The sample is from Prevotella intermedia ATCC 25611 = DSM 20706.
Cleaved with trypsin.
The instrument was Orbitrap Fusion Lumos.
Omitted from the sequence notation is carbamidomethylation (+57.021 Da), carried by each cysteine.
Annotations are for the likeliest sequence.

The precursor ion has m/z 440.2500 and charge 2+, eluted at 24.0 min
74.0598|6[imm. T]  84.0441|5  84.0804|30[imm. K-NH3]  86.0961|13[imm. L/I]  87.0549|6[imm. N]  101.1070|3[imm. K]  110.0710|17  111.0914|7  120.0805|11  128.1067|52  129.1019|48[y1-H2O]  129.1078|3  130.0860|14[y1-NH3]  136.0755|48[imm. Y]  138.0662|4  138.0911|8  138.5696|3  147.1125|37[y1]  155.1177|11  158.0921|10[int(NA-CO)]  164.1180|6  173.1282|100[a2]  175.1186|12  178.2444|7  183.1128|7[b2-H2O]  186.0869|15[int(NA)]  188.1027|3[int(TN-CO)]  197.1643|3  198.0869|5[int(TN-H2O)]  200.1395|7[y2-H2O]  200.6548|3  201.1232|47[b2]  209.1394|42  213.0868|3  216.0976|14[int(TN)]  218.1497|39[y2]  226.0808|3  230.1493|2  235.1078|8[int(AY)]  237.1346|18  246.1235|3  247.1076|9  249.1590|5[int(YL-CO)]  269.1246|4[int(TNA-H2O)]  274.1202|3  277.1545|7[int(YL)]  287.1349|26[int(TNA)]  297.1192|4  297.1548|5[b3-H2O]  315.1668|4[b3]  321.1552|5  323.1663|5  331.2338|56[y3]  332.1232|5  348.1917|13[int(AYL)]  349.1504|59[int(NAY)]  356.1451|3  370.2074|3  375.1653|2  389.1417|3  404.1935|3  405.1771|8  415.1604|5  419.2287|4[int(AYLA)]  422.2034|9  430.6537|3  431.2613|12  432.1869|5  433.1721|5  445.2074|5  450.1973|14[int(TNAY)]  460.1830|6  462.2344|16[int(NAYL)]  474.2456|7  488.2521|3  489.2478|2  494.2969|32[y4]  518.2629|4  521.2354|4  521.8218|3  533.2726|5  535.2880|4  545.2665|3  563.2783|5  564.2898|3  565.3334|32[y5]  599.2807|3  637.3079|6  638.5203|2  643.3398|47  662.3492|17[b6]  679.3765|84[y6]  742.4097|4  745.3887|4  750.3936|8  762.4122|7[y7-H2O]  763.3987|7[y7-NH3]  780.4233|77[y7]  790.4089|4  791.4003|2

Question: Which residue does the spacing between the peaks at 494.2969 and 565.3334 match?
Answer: The difference is 71.0365, which corresponds to alanine (A), residue mass 71.0371.

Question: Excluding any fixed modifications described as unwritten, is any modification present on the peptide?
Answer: No, there is none to report.

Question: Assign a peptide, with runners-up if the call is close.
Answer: VTNAYLAK
Reliability: secure, 99%
Close rivals: n/a